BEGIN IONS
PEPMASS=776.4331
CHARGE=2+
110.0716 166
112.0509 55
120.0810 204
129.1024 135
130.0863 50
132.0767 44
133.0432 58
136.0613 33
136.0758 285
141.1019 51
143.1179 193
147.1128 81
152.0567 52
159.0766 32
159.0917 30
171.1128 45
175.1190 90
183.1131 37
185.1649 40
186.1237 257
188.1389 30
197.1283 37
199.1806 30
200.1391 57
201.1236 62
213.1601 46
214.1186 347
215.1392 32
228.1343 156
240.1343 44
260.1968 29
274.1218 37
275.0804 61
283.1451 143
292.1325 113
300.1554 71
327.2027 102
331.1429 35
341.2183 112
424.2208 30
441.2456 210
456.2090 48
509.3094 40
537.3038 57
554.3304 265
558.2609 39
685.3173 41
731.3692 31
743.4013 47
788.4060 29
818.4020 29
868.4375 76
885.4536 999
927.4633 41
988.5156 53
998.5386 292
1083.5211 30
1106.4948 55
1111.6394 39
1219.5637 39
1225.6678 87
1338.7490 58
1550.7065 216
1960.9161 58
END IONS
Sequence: [+57.0215]-GVINIIPGSGGVAGQR
Match confidence: 70%
Peak labels:
143.1179 internal-VA-CO
171.1128 internal-VA
175.1190 y1
185.1649 internal-VI-CO
186.1237 a2
200.1391 internal-IN-CO
213.1601 internal-VI
214.1186 b2
228.1343 internal-IN
327.2027 b3
341.2183 internal-INI
424.2208 b4-NH3
441.2456 b4
537.3038 b5-NH3
554.3304 b5
788.4060 y9
885.4536 y10
998.5386 y11
1225.6678 y13
1338.7490 y14

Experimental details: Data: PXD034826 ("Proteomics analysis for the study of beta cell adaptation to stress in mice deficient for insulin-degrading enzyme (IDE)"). Sample: Mus musculus. Recorded for this sample: strain: NOD; material: pancreatic islets. The enzyme used for digestion was trypsin. The measurements were made on timsTOF. The peak lists were processed by MaxQuant, which moves fragments of known charge to their 1+ m/z.